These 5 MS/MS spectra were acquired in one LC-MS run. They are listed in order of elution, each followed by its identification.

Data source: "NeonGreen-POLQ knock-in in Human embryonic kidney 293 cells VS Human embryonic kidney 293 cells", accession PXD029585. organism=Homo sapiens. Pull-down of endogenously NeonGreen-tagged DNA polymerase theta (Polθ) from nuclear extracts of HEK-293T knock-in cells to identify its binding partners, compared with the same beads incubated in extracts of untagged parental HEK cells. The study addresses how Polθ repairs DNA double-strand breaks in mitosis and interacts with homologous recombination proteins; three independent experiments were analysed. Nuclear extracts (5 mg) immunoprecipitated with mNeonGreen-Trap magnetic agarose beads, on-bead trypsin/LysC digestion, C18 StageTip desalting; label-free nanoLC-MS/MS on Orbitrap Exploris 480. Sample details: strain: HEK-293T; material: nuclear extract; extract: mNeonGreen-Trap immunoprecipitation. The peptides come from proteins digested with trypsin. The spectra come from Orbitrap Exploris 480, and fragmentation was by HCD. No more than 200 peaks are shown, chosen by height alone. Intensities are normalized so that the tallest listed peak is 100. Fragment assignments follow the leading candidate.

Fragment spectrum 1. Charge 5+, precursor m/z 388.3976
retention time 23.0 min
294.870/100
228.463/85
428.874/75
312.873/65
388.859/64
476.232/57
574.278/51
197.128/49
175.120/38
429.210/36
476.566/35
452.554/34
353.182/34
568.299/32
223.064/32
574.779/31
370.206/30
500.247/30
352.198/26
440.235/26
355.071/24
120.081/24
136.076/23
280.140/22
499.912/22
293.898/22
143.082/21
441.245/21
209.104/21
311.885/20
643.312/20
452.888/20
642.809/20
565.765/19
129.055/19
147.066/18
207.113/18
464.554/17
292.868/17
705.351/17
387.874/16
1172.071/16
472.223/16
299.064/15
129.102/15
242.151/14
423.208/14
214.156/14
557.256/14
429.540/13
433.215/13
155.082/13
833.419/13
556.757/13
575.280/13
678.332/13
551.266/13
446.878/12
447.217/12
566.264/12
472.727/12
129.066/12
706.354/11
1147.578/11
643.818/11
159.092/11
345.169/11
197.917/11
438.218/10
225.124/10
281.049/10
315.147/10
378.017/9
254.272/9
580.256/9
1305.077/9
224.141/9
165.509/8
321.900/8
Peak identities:
* 143.082 = int(AA)
* 159.092 = W immonium
* 175.120 = y1
* 209.104 = int(AH)
* 214.156 = a2
* 224.141 = b2-H2O
* 225.124 = b2-NH3
* 242.151 = b2
* 280.140 = int(AAH)
* 315.147 = int(WQ)
* 352.198 = b3-H2O
* 353.182 = y5++
* 370.206 = b3
* 423.208 = y3-NH3
* 428.874 = y9+++
* 429.210 = y9+++ isotope
* 440.235 = y3
* 441.245 = b4
* 452.554 = y10+++
* 452.888 = y10+++ isotope
* 476.232 = y11+++
* 476.566 = y11+++ isotope
* 499.912 = y12+++
* 500.247 = b13+++
* 551.266 = y4-NH3
* 565.765 = y8-NH3++
* 566.264 = y8-NH3++ isotope
* 568.299 = y4
* 574.278 = y8++
* 574.779 = y8++ isotope
* 575.280 = y8++ 2nd isotope
* 642.809 = y9++
* 643.312 = y9++ isotope
* 643.818 = y9++ 2nd isotope
* 678.332 = y10++
* 705.351 = y5
* 706.354 = y5 isotope
* 833.419 = y6
Candidates: {"QLQAAAAHWQQHQQHR": "99%"}
Theoretical neutral mass: 1936.9517 Da | Precursor error: -0.0 ppm | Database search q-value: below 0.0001 | Organism: Homo sapiens

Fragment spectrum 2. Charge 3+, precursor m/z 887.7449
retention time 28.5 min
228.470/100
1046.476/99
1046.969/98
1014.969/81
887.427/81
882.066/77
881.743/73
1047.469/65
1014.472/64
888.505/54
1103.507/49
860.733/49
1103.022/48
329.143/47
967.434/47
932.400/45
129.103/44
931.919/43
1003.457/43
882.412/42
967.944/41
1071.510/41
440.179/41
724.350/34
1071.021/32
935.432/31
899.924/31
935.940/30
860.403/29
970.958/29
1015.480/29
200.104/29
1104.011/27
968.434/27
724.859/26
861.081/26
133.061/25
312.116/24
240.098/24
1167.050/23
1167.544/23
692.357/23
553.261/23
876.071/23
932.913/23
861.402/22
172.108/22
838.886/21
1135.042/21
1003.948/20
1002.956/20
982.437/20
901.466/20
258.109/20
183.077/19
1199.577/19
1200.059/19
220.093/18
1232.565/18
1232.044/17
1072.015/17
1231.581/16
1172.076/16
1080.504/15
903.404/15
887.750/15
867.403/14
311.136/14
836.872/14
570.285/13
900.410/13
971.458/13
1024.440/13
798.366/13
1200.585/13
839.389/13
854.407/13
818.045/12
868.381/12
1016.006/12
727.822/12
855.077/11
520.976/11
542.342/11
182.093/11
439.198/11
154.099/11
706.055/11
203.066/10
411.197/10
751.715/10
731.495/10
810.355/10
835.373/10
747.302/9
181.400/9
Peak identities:
* 129.103 = y1-H2O
* 172.108 = a2
* 182.093 = b2-H2O
* 183.077 = b2-NH3
* 200.104 = b2
* 240.098 = int(EQ-H2O)
* 258.109 = int(EQ)
* 311.136 = b3-H2O
* 312.116 = b3-NH3
* 329.143 = b3
* 439.198 = b4-H2O
* 440.179 = b4-NH3
* 542.342 = y5
* 553.261 = b5-NH3
* 570.285 = b5
* 692.357 = y13-CH4SO++
* 724.350 = y13++
* 838.886 = y16++
* 839.389 = y16++ isotope
* 881.743 = parent-H2O+++
* 882.066 = parent-NH3+++
* 887.750 = parent+++
* 899.924 = y18-CH4SO++
* 901.466 = y8
* 903.404 = y17++
* 931.919 = y18++
* 967.434 = y19++
* 967.944 = y19++ isotope
* 970.958 = y20-CH4SO++
* 971.458 = y20-CH4SO++ isotope
* 1002.956 = y20++
* 1003.457 = y20++ isotope
* 1014.472 = y21-CH4SO++
* 1014.969 = y21-CH4SO++ isotope
* 1046.476 = y21++
* 1046.969 = y21++ isotope
* 1047.469 = y21++ 2nd isotope
* 1071.021 = y22-CH4SO++
* 1103.022 = y22++
* 1135.042 = y23-CH4SO++
* 1167.050 = y23++
* 1167.544 = y23++ isotope
* 1231.581 = y24++
Candidates: {"QAEQLSAAGEGGDAGRM[Oxidation]DTEEARPAK": "90%"}
Theoretical neutral mass: 2660.2096 Da | Precursor error: +1.2 ppm | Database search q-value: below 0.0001 | Organism: Homo sapiens

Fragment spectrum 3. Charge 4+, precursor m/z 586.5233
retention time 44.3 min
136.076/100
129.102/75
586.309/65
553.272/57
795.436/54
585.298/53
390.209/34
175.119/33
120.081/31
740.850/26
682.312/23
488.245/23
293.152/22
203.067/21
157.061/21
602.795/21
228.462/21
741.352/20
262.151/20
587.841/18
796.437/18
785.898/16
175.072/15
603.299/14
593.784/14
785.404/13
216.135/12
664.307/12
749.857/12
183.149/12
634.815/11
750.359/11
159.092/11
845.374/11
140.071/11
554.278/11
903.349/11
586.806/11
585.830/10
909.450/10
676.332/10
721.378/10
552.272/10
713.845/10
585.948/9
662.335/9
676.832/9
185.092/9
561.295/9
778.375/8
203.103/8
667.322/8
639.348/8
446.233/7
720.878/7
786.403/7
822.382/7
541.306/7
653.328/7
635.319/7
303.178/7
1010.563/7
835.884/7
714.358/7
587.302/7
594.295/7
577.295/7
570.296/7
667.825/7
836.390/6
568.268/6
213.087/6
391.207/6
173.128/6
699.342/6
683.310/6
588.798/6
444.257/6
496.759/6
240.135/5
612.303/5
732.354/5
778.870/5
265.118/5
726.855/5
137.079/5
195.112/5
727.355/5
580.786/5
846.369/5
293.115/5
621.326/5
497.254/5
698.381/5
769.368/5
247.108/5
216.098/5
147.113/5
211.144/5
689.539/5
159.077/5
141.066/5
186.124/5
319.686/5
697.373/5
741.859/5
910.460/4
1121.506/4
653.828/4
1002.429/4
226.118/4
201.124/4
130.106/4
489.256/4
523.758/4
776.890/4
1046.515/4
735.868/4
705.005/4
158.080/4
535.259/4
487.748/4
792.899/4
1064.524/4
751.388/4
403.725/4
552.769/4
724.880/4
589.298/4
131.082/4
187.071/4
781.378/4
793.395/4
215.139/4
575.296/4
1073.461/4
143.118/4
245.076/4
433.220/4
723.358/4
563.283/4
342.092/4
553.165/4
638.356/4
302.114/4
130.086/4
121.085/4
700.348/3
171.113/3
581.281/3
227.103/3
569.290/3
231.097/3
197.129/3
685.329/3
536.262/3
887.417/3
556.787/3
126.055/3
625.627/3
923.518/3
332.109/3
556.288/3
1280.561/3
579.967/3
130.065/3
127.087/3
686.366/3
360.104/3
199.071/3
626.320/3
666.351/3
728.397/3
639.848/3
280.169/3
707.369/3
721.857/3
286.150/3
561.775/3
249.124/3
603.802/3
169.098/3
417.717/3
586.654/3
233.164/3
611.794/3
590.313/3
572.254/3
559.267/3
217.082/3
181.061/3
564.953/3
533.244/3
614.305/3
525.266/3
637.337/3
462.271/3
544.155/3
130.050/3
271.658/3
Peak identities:
* 120.081 = F immonium
* 121.085 = F immonium isotope
* 136.076 = Y immonium
* 137.079 = Y immonium isotope
* 175.119 = y1
* 203.103 = a2
* 213.087 = b2-H2O
* 231.097 = b2
* 286.150 = y2-NH3
* 303.178 = y2
* 390.209 = y3
* 391.207 = b7-H2O++
* 523.758 = b9-H2O++
* 535.259 = y4-H2O
* 552.272 = b10-H2O++
* 552.769 = b10-H2O++ isotope
* 553.272 = y4
* 554.278 = y4 isotope
* 602.795 = b11-H2O++
* 603.299 = b11-H2O++ isotope
* 603.802 = b11-H2O++ 2nd isotope
* 611.794 = b11++
* 664.307 = y5-H2O
* 676.332 = b12-H2O++
* 676.832 = b12-H2O++ isotope
* 682.312 = y5
* 683.310 = y5 isotope
* 685.329 = b12++
* 697.373 = int(PPRFAQ)
* 705.005 = y17+++
* 740.850 = b13-H2O++
* 741.352 = b13-H2O++ isotope
* 741.859 = b13-H2O++ 2nd isotope
* 749.857 = b13++
* 750.359 = b13++ isotope
* 822.382 = b14-H2O++
* 845.374 = y6
* 909.450 = b8-H2O
* 910.460 = b8-H2O isotope
* 1046.515 = b9-H2O
* 1064.524 = b9
Candidates: {"ETPPRFAQHGTFEYEYSQR": "99%"}
Theoretical neutral mass: 2342.0716 Da | Precursor error: -3.2 ppm | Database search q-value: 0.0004 | Organism: Homo sapiens
Further peaks fit a co-eluting peptide: SDEDDWSKPLPPSER [z=3] - b2 203.067, b3 332.109, y4 488.245, y5 585.298, y6 698.381, y7 795.436, y9 1010.563

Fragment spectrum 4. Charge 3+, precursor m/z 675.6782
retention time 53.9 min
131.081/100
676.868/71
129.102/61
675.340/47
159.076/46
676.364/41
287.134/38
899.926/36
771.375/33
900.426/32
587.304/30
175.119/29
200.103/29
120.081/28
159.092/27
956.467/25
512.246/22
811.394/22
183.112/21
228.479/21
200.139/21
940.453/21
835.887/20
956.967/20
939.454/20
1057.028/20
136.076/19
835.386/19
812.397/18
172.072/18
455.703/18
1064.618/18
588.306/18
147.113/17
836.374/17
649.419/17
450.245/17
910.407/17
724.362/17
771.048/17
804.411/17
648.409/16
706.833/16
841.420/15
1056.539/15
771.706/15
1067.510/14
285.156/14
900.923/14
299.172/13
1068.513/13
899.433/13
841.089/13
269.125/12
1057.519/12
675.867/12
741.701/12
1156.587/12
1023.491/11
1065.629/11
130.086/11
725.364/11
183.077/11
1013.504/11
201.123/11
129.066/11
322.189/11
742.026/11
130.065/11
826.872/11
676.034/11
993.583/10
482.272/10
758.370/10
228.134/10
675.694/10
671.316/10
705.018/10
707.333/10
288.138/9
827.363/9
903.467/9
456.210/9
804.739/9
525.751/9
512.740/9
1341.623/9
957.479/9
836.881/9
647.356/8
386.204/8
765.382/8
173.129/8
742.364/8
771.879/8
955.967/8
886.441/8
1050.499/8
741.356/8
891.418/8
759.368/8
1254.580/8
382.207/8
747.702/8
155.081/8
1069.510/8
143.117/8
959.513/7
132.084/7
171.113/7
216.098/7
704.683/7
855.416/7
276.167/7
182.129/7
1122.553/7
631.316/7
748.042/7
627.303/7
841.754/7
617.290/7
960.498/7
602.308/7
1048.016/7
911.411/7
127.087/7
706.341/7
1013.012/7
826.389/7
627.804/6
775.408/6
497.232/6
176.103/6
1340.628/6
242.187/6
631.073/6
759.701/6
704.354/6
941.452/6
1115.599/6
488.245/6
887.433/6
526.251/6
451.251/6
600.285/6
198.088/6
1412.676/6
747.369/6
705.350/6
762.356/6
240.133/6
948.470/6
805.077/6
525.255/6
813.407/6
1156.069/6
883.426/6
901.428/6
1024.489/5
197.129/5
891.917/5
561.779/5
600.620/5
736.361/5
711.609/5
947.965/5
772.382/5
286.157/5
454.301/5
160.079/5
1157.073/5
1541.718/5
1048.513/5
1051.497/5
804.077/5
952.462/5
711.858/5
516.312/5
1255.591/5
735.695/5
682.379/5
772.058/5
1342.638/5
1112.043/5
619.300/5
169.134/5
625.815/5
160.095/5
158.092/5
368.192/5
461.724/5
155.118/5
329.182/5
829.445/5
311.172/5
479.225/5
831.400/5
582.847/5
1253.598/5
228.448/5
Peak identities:
* 129.102 = y1-H2O
* 130.086 = y1-NH3
* 147.113 = y1
* 242.187 = y2-H2O
* 455.703 = b8++
* 512.246 = b9++
* 516.312 = y5
* 561.779 = b10++
* 617.290 = b11-NH3++
* 625.815 = b11++
* 647.356 = y6
* 775.408 = y7
* 826.389 = b15++
* 883.426 = b16++
* 886.441 = y8-NH3
* 903.467 = y8
* 910.407 = b8
* 911.411 = b8 isotope
* 1013.012 = parent++
* 1023.491 = b9
* 1024.489 = b9 isotope
* 1122.553 = b10
Candidates: {"HASREEAELVQQMAANIK": "90%"}
Theoretical neutral mass: 2024.0109 Da | Precursor error: +0.9 ppm | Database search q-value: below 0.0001 | Organism: Homo sapiens
Further peaks fit a co-eluting peptide: SAQVAQSLLKEEASWQQSHHQFR [z=4] - b2 159.076, y1 175.119, b3 287.134, y2 322.189, b4 386.204, y3 450.245, y4 587.304, y5 724.362, y6 811.394, y7 939.454, y8 1067.510, y9 1253.598, y10 1340.628

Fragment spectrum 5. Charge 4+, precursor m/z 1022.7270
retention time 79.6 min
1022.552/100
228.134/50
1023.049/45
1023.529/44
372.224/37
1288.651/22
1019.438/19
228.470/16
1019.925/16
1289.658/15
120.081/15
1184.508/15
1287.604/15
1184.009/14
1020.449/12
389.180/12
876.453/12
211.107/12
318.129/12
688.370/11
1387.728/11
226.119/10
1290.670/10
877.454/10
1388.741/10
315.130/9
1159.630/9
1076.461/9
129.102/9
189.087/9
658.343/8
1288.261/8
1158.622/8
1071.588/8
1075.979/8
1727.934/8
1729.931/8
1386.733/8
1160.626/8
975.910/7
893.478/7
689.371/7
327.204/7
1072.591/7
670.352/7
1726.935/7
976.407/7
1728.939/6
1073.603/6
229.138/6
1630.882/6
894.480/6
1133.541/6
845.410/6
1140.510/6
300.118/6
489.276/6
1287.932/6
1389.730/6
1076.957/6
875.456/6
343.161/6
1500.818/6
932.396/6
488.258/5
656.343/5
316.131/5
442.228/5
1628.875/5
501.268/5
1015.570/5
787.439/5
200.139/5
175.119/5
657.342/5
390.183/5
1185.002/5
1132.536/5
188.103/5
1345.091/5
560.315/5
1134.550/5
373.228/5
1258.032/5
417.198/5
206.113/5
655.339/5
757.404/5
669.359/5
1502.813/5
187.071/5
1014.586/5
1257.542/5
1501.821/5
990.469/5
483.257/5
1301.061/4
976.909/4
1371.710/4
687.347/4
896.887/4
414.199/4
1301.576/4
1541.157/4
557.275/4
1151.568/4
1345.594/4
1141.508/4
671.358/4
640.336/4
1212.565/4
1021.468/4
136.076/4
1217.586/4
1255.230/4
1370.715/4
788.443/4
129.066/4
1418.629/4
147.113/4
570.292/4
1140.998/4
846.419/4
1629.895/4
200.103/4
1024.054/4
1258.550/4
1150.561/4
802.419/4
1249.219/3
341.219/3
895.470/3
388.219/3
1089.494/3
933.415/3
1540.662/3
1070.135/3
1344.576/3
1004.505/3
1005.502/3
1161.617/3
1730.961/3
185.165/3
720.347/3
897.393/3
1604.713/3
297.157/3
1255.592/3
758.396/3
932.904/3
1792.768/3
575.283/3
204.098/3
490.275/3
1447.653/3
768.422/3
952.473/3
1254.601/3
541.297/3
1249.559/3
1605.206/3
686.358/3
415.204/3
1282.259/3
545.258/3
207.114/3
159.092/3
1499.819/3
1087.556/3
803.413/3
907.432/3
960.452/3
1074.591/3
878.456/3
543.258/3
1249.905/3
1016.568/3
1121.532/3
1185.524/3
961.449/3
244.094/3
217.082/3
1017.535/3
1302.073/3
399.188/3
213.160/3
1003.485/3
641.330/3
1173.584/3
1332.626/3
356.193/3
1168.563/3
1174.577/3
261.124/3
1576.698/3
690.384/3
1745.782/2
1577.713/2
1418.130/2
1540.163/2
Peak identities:
* 120.081 = F immonium
* 129.102 = y1-H2O
* 147.113 = y1
* 159.092 = W immonium
* 200.139 = a2
* 211.107 = b2-NH3
* 228.134 = b2
* 229.138 = b2 isotope
* 327.204 = b3
* 343.161 = int(VQD)
* 356.193 = int(QVQ)
* 372.224 = y3
* 373.228 = y3 isotope
* 414.199 = y7-H2O++
* 417.198 = int(SELS)
* 442.228 = int(VQDV)
* 483.257 = y4-H2O
* 501.268 = y4
* 570.292 = b5
* 669.359 = b6
* 687.347 = y5
* 758.396 = y6
* 768.422 = b7
* 845.410 = y7
* 846.419 = y7 isotope
* 896.887 = y15++
* 897.393 = y15++ isotope
* 932.396 = y16++
* 932.904 = y16++ isotope
* 960.452 = y8
* 961.449 = y8 isotope
* 975.910 = y17++
* 976.407 = y17++ isotope
* 976.909 = y17++ 2nd isotope
* 1019.438 = y18++
* 1075.979 = y19++
* 1089.494 = y9
* 1140.510 = y20++
* 1184.009 = y21++
* 1184.508 = y21++ isotope
* 1185.002 = y21++ 2nd isotope
* 1217.586 = y10
* 1257.542 = y22++
* 1287.604 = y34+++
* 1287.932 = y34+++ isotope
* 1288.261 = y34+++ 2nd isotope
* 1301.061 = y23++
* 1332.626 = y11
* 1344.576 = y24++
* 1418.130 = y25++
* 1418.629 = y25++ isotope
* 1447.653 = y12
* 1540.163 = y27++
* 1540.662 = y27++ isotope
* 1541.157 = y27++ 2nd isotope
* 1576.698 = y13
* 1577.713 = y13 isotope
* 1792.768 = y15
Candidates: {"VQVQDVVLKDEFSSFSELSSASEEDDKEDSAWEPQK": "99%"}
Theoretical neutral mass: 4086.8706 Da | Precursor error: +2.0 ppm | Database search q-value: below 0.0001 | Organism: Homo sapiens